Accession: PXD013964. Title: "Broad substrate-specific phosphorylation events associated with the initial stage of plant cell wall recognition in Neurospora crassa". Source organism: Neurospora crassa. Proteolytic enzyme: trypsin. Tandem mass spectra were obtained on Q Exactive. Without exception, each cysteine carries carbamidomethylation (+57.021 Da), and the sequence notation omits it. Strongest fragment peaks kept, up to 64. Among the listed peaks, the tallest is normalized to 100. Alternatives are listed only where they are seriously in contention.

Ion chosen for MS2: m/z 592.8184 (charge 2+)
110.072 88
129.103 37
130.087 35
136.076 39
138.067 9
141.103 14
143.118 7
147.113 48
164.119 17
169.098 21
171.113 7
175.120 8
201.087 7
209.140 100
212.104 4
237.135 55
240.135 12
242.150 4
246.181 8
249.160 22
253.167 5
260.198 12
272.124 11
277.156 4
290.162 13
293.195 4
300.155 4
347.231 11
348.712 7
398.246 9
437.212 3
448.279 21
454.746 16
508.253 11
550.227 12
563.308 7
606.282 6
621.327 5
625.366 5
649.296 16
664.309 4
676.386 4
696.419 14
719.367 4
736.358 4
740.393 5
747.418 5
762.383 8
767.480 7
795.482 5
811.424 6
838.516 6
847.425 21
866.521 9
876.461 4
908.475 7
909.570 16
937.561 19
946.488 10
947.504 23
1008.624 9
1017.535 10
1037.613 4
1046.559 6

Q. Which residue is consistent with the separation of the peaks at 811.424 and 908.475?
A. Observed 97.051, residue mass 97.053, matched to proline (P).

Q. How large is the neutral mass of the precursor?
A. 1183.622 Da = 2 × (m/z − 1.00728).

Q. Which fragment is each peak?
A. y(1) +K 147.113 | y(2) +I 260.198 | y(5) +HEV 625.366 | y(6) +D 740.393 | y(7) +A 811.424 | y(8) +P 908.475 | y(8)^2+ 454.746 | b(2) +YL 277.156 | y(1)-H2O 129.103 | y(1)-NH3 130.087 | a(2) 249.160 | int. PADHE 550.227 | int. PADHEV 649.296 | imm(H) 110.072 | imm(Y) 136.076

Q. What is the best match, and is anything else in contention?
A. YLPADHEVIK [0.95]
Probable co-eluting peptide: HVAEAIDTSLK/2 at m/z 592.32, with b(2) 237.135 | y(3) 347.231 | b(4) 437.212 | y(4) 448.279 | b(5) 508.253 | y(6) 676.386 | b(7) 736.358 | y(9) 947.504